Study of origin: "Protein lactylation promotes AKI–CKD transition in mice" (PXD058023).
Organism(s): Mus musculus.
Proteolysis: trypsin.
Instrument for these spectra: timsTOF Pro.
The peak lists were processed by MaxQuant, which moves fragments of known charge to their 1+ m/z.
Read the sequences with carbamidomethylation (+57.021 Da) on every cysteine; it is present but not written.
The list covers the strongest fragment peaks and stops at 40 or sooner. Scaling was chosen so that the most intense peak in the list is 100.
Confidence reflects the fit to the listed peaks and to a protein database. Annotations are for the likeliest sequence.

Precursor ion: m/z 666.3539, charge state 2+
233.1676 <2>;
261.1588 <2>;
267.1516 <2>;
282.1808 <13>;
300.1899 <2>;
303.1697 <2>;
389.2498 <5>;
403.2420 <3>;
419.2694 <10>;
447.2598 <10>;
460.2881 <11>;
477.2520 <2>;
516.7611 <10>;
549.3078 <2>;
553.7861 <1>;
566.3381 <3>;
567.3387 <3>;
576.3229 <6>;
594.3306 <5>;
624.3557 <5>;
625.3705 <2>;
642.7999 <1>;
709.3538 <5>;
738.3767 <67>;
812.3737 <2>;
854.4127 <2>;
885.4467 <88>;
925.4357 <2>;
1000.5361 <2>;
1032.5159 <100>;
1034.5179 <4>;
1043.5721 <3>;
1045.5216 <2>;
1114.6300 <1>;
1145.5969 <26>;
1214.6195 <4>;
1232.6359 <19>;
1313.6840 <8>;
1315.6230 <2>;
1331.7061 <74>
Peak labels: 261.16 int IF, 282.18 b3-H2O, 300.19 b3, 389.25 y2, 447.26 b4, 460.29 y3, 516.76 y7++, 576.32 b5-H2O, 594.33 b5, 709.35 b6, 738.38 y5, 854.41 b7-H2O, 885.45 y6, 1032.52 y7, 1145.60 y8, 1214.62 y9-H2O, 1232.64 y9, 1331.71 precursor
Top hit: VSIFFDYAK(+86.04)R 0.90
Mods: hydroxyisobutyrylation on K9; Formula: C64H94N14O17; Calculated monoisotopic mass: 1330.6921 Da; Mass error: +0.8 ppm; Intensity explained: 88%; Bonds covered: 8 of 9; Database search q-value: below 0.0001; From protein: V-type proton ATPase subunit H (Atp6v1h, Q8BVE3); Location: 108-117; Neutral mass: 1330.693 Da; Order not fixed by the main ion series: K9-R10